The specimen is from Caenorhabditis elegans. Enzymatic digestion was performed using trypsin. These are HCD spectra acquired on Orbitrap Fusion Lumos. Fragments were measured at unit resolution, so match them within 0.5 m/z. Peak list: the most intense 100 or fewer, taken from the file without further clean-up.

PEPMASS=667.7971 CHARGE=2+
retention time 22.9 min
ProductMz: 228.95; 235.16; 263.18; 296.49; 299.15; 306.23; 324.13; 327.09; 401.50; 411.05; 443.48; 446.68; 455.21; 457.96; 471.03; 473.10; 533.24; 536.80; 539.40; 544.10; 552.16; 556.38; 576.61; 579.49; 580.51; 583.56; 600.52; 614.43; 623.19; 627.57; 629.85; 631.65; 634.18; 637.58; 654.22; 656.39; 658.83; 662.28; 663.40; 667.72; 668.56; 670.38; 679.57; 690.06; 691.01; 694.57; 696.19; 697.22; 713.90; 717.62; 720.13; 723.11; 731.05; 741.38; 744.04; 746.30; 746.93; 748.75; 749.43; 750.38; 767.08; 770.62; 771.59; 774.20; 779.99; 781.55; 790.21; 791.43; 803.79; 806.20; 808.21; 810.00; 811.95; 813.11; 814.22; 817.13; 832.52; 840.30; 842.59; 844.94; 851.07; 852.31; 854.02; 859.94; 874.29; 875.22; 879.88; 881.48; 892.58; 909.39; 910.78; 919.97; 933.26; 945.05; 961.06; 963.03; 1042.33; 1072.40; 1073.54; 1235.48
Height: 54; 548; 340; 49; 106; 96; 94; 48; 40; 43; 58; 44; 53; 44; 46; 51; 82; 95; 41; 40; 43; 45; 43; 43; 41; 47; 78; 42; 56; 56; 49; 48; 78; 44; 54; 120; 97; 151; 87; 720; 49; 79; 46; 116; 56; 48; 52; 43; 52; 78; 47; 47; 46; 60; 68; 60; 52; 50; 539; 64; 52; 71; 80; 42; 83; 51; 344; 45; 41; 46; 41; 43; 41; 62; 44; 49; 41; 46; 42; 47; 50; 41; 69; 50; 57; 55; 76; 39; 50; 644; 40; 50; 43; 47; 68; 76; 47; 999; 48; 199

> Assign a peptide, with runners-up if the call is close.
VYYC[Carbamidomethyl]SENLMR
Certainty: near certain
Alternative assignments: -

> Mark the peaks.
235.16 a(2); 263.18 b(2); 306.23 y(2); 533.24 y(4); 536.80 y(8)^2+; 658.83 parent-H2O^2+; 662.28 y(5); 749.43 y(6); 750.38 y(6) iso1; 909.39 y(7); 1072.40 y(8); 1073.54 y(8) iso1; 1235.48 y(9)

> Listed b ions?
b2.

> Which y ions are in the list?
y2, y4, y5, y6, y7, y8 and y9.

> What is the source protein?
60S ribosome subunit biogenesis protein NIP7 homolog (C43E11.9, P91154), residues 44 to 53.

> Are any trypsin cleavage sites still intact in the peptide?
Zero missed sites.